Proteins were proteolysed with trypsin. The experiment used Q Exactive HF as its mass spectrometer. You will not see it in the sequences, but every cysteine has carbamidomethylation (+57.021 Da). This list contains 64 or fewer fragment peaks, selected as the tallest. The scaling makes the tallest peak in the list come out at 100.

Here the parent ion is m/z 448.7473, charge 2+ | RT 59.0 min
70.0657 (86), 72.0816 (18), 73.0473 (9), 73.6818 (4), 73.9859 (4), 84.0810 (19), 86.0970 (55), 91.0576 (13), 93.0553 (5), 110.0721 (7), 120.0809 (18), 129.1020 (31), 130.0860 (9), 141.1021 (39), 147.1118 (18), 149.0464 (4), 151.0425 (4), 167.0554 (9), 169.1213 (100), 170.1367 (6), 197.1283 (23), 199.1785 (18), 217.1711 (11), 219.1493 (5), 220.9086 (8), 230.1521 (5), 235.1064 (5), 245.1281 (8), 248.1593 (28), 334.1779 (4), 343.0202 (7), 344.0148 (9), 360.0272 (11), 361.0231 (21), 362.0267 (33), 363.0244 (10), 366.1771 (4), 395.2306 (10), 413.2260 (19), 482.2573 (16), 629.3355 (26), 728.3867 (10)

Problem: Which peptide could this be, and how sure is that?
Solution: APVFSFTK
Confidence in the match: very strong

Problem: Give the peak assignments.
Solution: 70.0657 imm. P; 72.0816 imm. V; 84.0810 imm. K-NH3; 120.0809 imm. F; 129.1020 y1-H2O; 130.0860 y1-NH3; 141.1021 a2; 147.1118 y1; 197.1283 int(PV); 230.1521 y2-H2O; 235.1064 int(FS); 248.1593 y2; 395.2306 y3; 413.2260 y7^2; 482.2573 y4; 728.3867 y6

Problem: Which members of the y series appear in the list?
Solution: y1, y2, y3, y4, y6 and y7.

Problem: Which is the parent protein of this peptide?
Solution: Carbamoyl phosphate synthase large chain (carB, Q04K48, Streptococcus pneumoniae), residues 885 to 892.

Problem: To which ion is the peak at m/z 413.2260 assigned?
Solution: m/z: 413.2260 | Ion: y7^2 | Description: the last 7 residues (PVFSFTK), charge 2+